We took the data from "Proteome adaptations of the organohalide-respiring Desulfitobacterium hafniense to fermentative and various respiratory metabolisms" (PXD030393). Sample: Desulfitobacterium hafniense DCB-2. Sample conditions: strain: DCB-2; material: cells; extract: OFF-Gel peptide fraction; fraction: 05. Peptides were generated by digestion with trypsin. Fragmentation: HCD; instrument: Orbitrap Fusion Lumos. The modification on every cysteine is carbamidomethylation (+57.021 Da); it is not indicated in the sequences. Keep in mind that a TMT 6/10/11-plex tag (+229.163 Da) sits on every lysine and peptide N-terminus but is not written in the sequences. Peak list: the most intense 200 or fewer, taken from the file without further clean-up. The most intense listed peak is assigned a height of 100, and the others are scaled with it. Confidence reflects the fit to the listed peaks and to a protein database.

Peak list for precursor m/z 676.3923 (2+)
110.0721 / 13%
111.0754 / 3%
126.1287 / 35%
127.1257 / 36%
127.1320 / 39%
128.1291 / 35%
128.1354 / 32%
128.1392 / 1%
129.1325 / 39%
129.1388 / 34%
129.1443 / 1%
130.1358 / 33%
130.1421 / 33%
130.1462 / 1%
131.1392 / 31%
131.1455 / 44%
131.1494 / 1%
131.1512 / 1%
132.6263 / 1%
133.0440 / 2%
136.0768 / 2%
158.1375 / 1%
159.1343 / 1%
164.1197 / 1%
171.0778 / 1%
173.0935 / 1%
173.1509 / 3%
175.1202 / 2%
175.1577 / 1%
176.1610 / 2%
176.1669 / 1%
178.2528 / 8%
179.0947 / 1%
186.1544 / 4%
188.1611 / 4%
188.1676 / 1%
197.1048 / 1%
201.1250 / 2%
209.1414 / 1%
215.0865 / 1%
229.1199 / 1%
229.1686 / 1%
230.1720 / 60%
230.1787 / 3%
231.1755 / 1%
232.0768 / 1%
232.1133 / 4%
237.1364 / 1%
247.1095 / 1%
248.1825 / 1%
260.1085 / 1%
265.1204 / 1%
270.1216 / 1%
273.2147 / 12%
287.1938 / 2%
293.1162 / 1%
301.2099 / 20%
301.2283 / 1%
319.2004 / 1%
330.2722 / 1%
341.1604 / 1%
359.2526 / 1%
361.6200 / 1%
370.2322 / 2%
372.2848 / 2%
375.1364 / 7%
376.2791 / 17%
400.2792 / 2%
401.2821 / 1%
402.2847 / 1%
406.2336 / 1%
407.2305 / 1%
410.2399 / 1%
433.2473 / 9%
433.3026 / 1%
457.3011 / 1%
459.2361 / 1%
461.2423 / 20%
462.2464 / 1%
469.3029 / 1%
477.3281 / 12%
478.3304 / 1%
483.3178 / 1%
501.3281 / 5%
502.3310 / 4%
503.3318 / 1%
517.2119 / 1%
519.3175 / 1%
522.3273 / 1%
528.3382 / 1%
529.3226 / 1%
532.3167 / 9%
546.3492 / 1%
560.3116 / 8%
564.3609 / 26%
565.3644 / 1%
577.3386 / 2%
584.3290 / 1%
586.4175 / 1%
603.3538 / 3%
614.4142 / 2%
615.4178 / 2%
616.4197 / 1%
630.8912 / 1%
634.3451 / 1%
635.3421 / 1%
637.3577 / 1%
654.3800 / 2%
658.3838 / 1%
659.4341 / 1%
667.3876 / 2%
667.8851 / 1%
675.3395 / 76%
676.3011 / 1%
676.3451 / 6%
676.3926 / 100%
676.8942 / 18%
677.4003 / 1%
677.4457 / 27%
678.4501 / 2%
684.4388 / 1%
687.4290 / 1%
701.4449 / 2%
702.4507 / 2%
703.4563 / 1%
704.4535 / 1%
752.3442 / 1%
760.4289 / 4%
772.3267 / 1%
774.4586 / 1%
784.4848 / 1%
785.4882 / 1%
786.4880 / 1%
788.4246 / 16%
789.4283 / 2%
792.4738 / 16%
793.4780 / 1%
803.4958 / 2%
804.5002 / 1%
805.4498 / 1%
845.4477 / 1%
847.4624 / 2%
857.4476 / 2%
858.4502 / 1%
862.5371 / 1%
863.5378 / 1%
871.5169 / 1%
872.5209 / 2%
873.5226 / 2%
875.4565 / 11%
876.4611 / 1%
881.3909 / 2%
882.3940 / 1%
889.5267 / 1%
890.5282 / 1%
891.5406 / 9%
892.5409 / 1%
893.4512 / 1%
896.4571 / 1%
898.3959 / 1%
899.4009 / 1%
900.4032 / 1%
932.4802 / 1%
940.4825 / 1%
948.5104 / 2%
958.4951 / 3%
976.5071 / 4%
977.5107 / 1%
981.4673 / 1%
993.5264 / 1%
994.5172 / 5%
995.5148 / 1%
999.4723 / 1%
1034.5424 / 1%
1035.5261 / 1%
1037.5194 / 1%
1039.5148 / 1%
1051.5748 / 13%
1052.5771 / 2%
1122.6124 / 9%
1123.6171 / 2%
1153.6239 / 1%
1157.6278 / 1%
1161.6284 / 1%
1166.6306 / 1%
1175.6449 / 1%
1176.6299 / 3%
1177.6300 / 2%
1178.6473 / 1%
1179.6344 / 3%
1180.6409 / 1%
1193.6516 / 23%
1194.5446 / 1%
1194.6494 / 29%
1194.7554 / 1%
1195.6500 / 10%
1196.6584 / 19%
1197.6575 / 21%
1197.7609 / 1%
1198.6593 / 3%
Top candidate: ACVDISTK
P(correct): 99%
Runners-up: -
Mods: only the fixed ones
Elemental formula: C52[13C]8H104N12[15N]2O18S
Monoisotopic mass: 1350.7583 Da
Precursor mass error: +8.7 ppm
Intensity explained: 67%
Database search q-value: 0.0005
Protein match: Putative K(+)-stimulated pyrophosphate-energized sodium pump (hppA, B8FXV7)
Position in protein: 550-557
Order taken from the database: D4-I5
Explained peaks: 126.13 = reporter; 127.13 = reporter; 127.13 = reporter; 128.13 = reporter; 128.14 = reporter; 128.14 = reporter; 129.13 = reporter; 129.14 = reporter; 129.14 = reporter; 130.14 = reporter; 130.14 = reporter; 130.15 = reporter; 131.14 = reporter; 131.15 = reporter; 131.15 = reporter; 131.15 = reporter; 133.04 = immonium C(cam); 201.13 = int IS; 229.12 = int DI; 230.17 = whole tag; 231.18 = whole tag isotope; 232.11 = int CV-CO; 260.11 = int CV; 273.21 = a1+; 301.21 = b1+; 359.25 = y1-NH3+; 375.14 = int CVD; 376.28 = y1+; 433.25 = a2+; 461.24 = b2+; 462.25 = b2+ isotope; 477.33 = y2+; 478.33 = y2+ isotope; 532.32 = a3+; 546.35 = y3-H2O+; 560.31 = b3+; 564.36 = y3+; 565.36 = y3+ isotope; 659.43 = y4-H2O+; 667.39 = prec-H2O++; 667.89 = prec-H2O++ isotope; 676.39 = prec++; 676.89 = prec++ isotope; 677.40 = prec++ 2nd isotope; 760.43 = a5+; 774.46 = y5-H2O+; 788.42 = b5+; 789.43 = b5+ isotope; 792.47 = y5+; 793.48 = y5+ isotope; 847.46 = a6+; 857.45 = b6-H2O+; 858.45 = b6-H2O+ isotope; 875.46 = b6+; 876.46 = b6+ isotope; 891.54 = y6+; 892.54 = y6+ isotope; 948.51 = a7+; 958.50 = b7-H2O+; 976.51 = b7+; 977.51 = b7+ isotope; 1034.54 = y7-NH3+; 1051.57 = y7+; 1052.58 = y7+ isotope